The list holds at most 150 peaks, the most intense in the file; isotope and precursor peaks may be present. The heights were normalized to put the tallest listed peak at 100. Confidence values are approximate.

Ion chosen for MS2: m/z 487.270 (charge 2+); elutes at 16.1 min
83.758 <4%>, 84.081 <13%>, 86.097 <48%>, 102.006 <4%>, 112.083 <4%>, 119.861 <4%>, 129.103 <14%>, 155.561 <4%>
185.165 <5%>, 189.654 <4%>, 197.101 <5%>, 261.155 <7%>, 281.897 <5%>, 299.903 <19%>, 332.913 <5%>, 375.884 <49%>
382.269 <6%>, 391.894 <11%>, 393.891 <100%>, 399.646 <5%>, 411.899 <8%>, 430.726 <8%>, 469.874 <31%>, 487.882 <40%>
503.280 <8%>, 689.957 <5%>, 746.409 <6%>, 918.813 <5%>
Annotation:
K-NH3 immonium: 84.081
L/I immonium: 86.097
y1-H2O: 129.103
y2: 261.155
y7^2: 430.726
y4: 503.280
y6: 746.409
Likeliest peptide: INDKLENK, 99%
Modified residues: none | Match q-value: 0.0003 | From protein: Non-homologous end joining protein Ku (ku, A0ABN3Z7J4) | Position in protein: 221-228 | Taxon: Bacillus atrophaeus

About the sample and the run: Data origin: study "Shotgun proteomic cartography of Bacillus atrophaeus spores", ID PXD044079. Source species: Bacillus atrophaeus ATCC 9372. Conditions of this sample: strain: ATCC 9372; material: spores; extract: SDS-PAGE single band, trypsin digest. The digestion used trypsin. The peptides were measured on Q Exactive HF.